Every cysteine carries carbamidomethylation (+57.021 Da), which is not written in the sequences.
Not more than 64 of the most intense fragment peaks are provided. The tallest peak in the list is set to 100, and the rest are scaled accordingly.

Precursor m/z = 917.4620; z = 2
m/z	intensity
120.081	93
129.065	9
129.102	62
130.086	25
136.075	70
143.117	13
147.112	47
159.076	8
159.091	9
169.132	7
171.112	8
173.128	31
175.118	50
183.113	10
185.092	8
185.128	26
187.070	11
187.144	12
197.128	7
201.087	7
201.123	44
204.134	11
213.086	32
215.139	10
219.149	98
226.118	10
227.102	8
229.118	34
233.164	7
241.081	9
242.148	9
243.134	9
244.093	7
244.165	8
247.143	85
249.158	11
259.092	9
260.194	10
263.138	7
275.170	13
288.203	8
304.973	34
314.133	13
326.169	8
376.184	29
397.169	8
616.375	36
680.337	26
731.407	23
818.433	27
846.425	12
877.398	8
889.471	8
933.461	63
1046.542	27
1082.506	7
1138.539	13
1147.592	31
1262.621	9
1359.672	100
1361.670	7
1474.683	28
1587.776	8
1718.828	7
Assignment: VFLDPN[Deamidated]TLSDDGTVALR
Certainty: 0.99
Next best: none
Modifications: deamidation on N6
Elemental formula: C80H128N20O29
Monoisotopic mass: 1832.9156 Da
Share of listed intensity explained: 67%
Protein: Prolyl endopeptidase (Prep, Q9QUR6)
Measured neutral mass: 1832.909 Da
Stretches of unproven order: V1-F2, G12-A15
Assignments:
120.081	93	immonium F
129.065	9	?
129.102	62	?
130.086	25	?
136.075	70	?
143.117	13	internal-VA-CO
147.112	47	?
159.076	8	internal-GT
159.091	9	?
169.132	7	?
171.112	8	internal-VA
173.128	31	internal-LS-CO
175.118	50	y1
183.113	10	internal-LS-H2O
185.092	8	internal-DP-CO
185.128	26	internal-AL
187.070	11	?
187.144	12	internal-TL-CO
197.128	7	internal-TL-H2O
201.087	7	?
201.123	44	internal-LS
204.134	11	?
213.086	32	internal-DP
215.139	10	internal-TL
219.149	98	a2
226.118	10	?
227.102	8	?
229.118	34	internal-LD
233.164	7	?
241.081	9	?
242.148	9	?
243.134	9	?
244.093	7	?
244.165	8	?
247.143	85	b2
249.158	11	?
259.092	9	?
260.194	10	?
263.138	7	?
275.170	13	?
288.203	8	y2
304.973	34	?
314.133	13	internal-PN[Deamidated]T
326.169	8	internal-LDP
376.184	29	internal-FLD
397.169	8	?
616.375	36	y6
680.337	26	y13++
731.407	23	y7
818.433	27	?
846.425	12	y8
877.398	8	?
889.471	8	?
933.461	63	y9
1046.542	27	y10
1082.506	7	?
1138.539	13	?
1147.592	31	y11
1262.621	9	y12
1359.672	100	y13
1361.670	7	?
1474.683	28	y14
1587.776	8	y15
1718.828	7	?

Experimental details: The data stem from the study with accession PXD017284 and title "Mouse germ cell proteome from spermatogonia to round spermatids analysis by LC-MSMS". Sampled organism(s): Mus musculus. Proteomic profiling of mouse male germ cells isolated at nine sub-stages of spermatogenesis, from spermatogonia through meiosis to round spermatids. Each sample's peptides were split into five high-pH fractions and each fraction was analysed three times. Experimental condition: material: male germ cells; time: round spermatids; fraction: fraction 1. The digesting enzyme was trypsin. MS instrument: Q Exactive HF | fragmentation: HCD.